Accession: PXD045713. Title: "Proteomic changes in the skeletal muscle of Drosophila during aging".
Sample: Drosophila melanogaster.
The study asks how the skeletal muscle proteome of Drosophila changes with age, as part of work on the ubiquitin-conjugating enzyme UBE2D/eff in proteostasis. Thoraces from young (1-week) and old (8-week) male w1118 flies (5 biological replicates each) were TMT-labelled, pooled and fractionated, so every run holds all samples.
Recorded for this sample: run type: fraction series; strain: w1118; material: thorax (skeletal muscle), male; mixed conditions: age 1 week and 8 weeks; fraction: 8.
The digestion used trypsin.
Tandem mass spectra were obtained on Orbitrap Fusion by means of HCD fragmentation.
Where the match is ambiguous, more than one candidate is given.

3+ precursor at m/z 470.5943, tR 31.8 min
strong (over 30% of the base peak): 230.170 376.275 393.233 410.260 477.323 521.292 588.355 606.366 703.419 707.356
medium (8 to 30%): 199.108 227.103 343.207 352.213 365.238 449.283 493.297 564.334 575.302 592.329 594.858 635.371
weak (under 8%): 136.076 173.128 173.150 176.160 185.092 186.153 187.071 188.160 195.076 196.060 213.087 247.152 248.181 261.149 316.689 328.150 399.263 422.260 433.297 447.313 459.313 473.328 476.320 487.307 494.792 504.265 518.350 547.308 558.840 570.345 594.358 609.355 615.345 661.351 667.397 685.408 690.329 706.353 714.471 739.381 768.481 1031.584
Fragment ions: 376.275 [y1 +K[TMT6plex]]; 477.323 [y2 +T]; 606.366 [y3 +E]; 703.419 [y4 +P]; 352.213 [y4^2]; 393.233 [b1 +[TMT6plex]-Y]; 521.292 [b2 +Q]; 592.329 [b3 +A]; 707.356 [b4 +D]; 459.313 [y2-H2O]; 588.355 [y3-H2O]; 685.408 [y4-H2O]; 343.207 [y4-H2O^2]; 504.265 [b2-NH3]; 575.302 [b3-NH3]; 690.329 [b4-NH3]; 365.238 [a1]; 493.297 [a2]; 564.334 [a3]; 185.092 [DP-CO internal]; 187.071 [AD internal]; 199.108 [PE-CO internal]; 213.087 [DP internal]; 227.103 [PE internal]; 328.150 [PET internal]; 136.076 [Y immonium]; 230.170 [cleaved tag]
Putative peptide: [TMT6plex]-YQADPETK[TMT6plex] (prob. 99%)
Mods: a TMT 6/10/11-plex tag on the N-terminus and a TMT 6/10/11-plex tag on K8
Formula: C57[13C]8H102N12[15N]2O20
Precursor mass error: +0.5 ppm
Explained intensity: 80%
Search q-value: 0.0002
Precursor neutral mass: 1408.761 Da